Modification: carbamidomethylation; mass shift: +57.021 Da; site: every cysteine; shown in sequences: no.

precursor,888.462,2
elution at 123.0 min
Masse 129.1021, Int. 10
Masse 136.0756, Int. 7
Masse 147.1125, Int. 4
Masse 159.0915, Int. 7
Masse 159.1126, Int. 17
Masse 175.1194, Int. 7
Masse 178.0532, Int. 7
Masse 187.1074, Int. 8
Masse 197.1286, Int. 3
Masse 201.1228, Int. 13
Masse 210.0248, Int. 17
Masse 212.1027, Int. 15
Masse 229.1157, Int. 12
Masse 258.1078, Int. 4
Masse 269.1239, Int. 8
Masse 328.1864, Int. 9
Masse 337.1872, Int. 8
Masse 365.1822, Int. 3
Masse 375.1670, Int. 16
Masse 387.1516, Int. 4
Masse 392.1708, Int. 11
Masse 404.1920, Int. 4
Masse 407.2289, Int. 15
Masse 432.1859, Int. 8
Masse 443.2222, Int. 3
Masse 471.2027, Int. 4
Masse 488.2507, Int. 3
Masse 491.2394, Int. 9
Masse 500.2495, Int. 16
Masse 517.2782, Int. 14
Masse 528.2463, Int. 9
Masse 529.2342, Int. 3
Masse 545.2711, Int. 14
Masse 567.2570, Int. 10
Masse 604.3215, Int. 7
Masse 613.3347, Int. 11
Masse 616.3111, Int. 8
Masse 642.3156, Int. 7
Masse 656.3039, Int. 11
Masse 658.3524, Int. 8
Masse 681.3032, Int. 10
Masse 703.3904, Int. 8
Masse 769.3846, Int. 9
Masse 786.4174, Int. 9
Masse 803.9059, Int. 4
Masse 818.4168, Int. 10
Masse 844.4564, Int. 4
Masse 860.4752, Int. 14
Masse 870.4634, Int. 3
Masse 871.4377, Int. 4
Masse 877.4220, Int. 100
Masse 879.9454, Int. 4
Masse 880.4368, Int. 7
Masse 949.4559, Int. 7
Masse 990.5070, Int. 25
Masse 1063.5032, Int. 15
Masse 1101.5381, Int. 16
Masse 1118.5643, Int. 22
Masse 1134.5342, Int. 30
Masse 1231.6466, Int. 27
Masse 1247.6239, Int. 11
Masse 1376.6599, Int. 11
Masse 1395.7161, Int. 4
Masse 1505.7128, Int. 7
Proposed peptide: LGPNYLQIPVNCPYK
How sure: 0.99
Modifications: only the fixed ones
Molecular formula: C82H126N20O22S
Taxon: Drosophila melanogaster
Measured neutral mass: 1774.909 Da
Stretches of unproven order: L1-Y5, P9-V10, P13-Y14
Matched peaks: 877.4220 y7+; 1231.6466 y10+; 990.5070 y8+; 1118.5643 y9+; 1101.5381 y9-NH3+; 375.1670 int. PNY; 407.2289 y3+; 212.1027 int. PN; 545.2711 b5+; 517.2782 a5+; 567.2570 y4+; 681.3032 y5+; 129.1021 y1-H2O+; 528.2463 b5-NH3+; 786.4174 b7+; 769.3846 b7-NH3+; 658.3524 b6+; 616.3111 int. PNYLQ; 269.1239 int. GPN; 432.1859 int. GPNY; 136.0756 immonium Y; 879.9454 prec-NH3++; 471.2027 int. PVNC; 147.1125 y1+; 488.2507 int. PNYL; 365.1822 b4-NH3+; 197.1286 int. PV

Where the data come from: This sample is of Drosophila melanogaster origin. Sample conditions: material: whole larvae lysate; extract: anti-Myc immunoprecipitation. The protease used was trypsin. Data acquired on Q Exactive.